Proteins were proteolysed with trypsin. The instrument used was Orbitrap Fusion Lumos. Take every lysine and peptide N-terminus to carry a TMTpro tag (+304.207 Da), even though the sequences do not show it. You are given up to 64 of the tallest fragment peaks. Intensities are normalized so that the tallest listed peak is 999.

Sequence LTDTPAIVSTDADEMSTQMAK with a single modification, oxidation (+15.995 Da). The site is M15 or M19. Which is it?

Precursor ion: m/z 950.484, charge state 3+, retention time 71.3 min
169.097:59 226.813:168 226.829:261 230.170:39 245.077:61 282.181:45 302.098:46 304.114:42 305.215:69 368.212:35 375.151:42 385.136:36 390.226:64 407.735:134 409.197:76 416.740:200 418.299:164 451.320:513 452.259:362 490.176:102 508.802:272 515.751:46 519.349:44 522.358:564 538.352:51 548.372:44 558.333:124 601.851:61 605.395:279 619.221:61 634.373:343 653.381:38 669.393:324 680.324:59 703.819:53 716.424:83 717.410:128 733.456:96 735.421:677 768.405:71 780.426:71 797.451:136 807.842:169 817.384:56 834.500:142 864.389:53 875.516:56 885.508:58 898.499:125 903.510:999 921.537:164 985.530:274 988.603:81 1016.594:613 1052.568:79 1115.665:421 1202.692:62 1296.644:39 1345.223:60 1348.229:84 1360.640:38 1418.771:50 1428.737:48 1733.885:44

Putting the modification on M19 matches y3 at 669.393, y4 at 797.451 and y6 at 985.530; putting it on M15 does not. The position is M19, as in LTDTPAIVSTDADEMSTQM(+15.99)AK.

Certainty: 0.99
Explained peaks: 903.51 b6, 735.42 b4, 1016.59 b7, 522.36 y2, 451.32 y1, 1115.67 b8, 634.37 b3, 669.39 y3, 605.40 y3-CH4SO, 985.53 y6, 921.54 y6-CH4SO, 418.30 b1, 834.50 y5-CH4SO, 797.45 y4, 717.41 b4-H2O, 898.50 y5, 733.46 y4-CH4SO, 988.60 a7, 1052.57 y7-CH4SO, 780.43 y4-NH3, 305.22 cleaved tag, 1202.69 b9, 245.08 internal-DE, 169.10 internal-PA, 885.51 b6-H2O, 875.52 a6, 1418.77 b11, 302.10 internal-DAD, 282.18 internal-PAI, 1733.89 b14, 519.35 b2, 304.11 internal-STD, 375.15 internal-STDA, 1296.64 y9-CH4SO, 1360.64 y9